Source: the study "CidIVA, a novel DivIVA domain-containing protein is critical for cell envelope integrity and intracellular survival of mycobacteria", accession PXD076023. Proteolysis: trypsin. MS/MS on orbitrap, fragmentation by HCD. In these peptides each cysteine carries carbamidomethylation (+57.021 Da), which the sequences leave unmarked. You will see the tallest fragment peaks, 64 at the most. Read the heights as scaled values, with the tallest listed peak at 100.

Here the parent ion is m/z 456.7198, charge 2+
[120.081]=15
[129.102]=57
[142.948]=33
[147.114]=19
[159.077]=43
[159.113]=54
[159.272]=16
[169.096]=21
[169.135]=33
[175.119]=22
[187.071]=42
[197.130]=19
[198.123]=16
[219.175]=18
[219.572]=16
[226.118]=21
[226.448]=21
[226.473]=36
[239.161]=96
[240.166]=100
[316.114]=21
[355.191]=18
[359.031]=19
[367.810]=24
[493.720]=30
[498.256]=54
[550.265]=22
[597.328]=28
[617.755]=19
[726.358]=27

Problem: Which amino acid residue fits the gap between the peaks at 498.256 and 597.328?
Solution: That is a gap of 99.072, so it matches valine (V) (residue mass 99.068).

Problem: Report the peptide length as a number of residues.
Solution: Peptide length = 7 residues.

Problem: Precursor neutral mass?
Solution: The m/z less the proton mass (1.00728), all multiplied by 2, is 911.425 Da.

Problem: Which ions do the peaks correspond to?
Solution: 159.077 is a2+ | 175.119 is y1+ | 187.071 is b2+ | 316.114 is b3+ | 498.256 is y3+ | 597.328 is y4+

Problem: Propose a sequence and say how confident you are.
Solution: DAEVWHR (confidence 0.90)

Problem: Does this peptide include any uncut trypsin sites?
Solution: Missed sites: 0.

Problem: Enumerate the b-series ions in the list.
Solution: b2 and b3.

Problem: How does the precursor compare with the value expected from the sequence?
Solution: The theoretical m/z is 456.7198, which gives an error of +0.1 ppm.